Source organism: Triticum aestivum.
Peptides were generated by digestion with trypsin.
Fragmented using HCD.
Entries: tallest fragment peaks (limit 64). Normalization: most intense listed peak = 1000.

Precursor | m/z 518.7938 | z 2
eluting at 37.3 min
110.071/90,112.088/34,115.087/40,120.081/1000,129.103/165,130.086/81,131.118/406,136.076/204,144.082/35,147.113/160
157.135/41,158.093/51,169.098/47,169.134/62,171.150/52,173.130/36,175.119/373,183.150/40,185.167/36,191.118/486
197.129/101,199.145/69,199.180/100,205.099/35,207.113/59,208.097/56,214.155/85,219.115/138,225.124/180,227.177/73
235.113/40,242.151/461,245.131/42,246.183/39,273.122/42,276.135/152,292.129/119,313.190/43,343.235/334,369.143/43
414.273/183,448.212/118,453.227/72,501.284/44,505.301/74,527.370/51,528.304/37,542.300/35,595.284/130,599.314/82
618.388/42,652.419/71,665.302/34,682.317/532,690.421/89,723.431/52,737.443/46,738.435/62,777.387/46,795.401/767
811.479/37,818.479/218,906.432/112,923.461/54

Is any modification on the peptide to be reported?
No modifications to list.

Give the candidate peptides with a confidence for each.
AFGAYIAPVK, 0.99

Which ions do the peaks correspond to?
120.081,immonium F
129.103,y1-H2O
130.086,y1-NH3
136.076,immonium Y
147.113,y1
191.118,a2
219.115,b2
246.183,y2
276.135,b3
292.129,int. GAY
343.235,y3
414.273,y4
690.421,y6
818.479,y8

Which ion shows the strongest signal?
Identity of m/z 120.081: immonium F - the immonium ion of phenylalanine.

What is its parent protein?
Phosphosulfolactate synthase (CFC21_110877, A0A9R1NEE9), residues 171 to 180 (not unique: other genes encoding it, 2).